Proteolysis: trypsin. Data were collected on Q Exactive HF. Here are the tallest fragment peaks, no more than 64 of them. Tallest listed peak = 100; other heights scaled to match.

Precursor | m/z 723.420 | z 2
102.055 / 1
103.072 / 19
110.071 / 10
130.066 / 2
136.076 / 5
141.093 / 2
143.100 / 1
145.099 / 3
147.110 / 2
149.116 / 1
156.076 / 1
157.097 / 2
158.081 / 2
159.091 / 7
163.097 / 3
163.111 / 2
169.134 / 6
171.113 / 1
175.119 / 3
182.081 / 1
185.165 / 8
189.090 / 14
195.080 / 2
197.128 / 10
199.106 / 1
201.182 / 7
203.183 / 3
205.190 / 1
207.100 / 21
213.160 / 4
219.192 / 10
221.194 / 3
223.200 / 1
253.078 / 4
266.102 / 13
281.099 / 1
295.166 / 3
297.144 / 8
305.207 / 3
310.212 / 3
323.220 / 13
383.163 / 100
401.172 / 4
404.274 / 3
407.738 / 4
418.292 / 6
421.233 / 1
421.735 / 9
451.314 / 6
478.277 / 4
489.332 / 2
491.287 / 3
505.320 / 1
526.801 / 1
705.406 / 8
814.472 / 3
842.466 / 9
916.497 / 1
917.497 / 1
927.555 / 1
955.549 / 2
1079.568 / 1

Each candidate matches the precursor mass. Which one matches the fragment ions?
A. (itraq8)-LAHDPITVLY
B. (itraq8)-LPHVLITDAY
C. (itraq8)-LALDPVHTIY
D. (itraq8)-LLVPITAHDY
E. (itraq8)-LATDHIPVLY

Option E: (itraq8)-LATDHIPVLY.

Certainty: near certain
Annotated peaks:
mz,ion
110.071,immonium H
421.735,b5²⁺
842.466,b5
705.406,b4
418.292,b1
136.076,immonium Y
478.277,b6²⁺
295.166,y2
491.287,y4
814.472,a5
489.332,b2
955.549,b6
526.801,b7²⁺
927.555,a6
182.081,y1